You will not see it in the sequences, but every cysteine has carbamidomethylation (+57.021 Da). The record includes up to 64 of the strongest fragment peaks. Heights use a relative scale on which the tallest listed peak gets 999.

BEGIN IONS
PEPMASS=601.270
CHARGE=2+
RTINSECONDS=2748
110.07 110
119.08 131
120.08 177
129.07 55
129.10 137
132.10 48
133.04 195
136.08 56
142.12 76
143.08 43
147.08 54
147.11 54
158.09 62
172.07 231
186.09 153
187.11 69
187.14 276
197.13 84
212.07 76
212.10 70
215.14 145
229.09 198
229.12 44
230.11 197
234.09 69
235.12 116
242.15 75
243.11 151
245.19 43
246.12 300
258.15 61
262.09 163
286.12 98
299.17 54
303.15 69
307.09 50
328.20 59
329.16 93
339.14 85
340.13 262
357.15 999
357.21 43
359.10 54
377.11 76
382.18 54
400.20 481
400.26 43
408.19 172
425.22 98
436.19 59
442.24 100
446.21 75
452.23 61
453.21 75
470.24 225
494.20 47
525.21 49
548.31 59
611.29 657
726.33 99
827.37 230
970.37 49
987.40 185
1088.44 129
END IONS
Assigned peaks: [(303.15, "y(2)+ +HF"), (400.20, "y(3)+ +P"), (611.29, "y(5)+ +PN"), (726.33, "y(6)+ +D"), (827.37, "y(7)+ +T"), (987.40, "y(8)+ +C"), (494.20, "y(8)++"), (1088.44, "y(9)+ +T"), (215.14, "b(2)+ +IT"), (970.37, "y(8)-NH3+"), (197.13, "b(2)-H2O+"), (187.14, "a(2)+"), (212.10, "int PN"), (234.09, "int TC-CO"), (235.12, "int PH"), (262.09, "int TC"), (359.10, "int CTD-H2O"), (377.11, "int CTD"), (446.21, "int PNPH"), (110.07, "H immonium"), (120.08, "F immonium"), (133.04, "C(cam) immonium")]
Best match: ITCTDPNPHF
Confidence: very high
Elemental formula: C52H76N14O17S
Theoretical neutral mass: 1200.5234 Da
Explained intensity: 41%
Cleavages seen: 7 of 9
Measured neutral mass: 1200.525 Da

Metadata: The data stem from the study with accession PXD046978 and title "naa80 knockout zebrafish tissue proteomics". The sample under study is from Danio rerio. The sample: material: gut; genotype: wild type. Digestion protease: trypsin. Fragmentation: HCD; instrument: Orbitrap Exploris 480.